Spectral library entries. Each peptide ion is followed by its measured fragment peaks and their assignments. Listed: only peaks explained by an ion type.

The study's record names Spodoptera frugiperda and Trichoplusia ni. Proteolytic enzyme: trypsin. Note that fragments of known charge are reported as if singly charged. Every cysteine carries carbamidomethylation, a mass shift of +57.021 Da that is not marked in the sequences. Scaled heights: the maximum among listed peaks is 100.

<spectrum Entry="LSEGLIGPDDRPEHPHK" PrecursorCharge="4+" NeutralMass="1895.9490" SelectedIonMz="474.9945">
<mz>1284.609 1227.586 1397.692 1567.797 1266.602 381.225 1130.537 274.104 1015.510 387.188 173.129 500.273 472.278 235.119 147.113 201.124 189.087 363.214 359.192 217.081 369.177 284.171 129.103 482.261 130.086 900.480 300.153</mz>
<intensity>100 46 34 22 21 21 16 14 13 12 10 9 9 9 8 8 8 7 6 6 6 6 6 5 4 4 4</intensity>
<assignment>"y11" "y10" "y12" "y14" "y11-H2O" "y3" "y9" "int SEG" "y8" "b4" "a2" "b5" "a5" "int HP" "y1" "b2" "int SE-CO" "y3-H2O" "a4" "int SE" "b4-H2O" "y2" "y1-H2O" "b5-H2O" "y1-NH3" "y7" "int EGL"</assignment>
</spectrum>
Estimated probability: 99%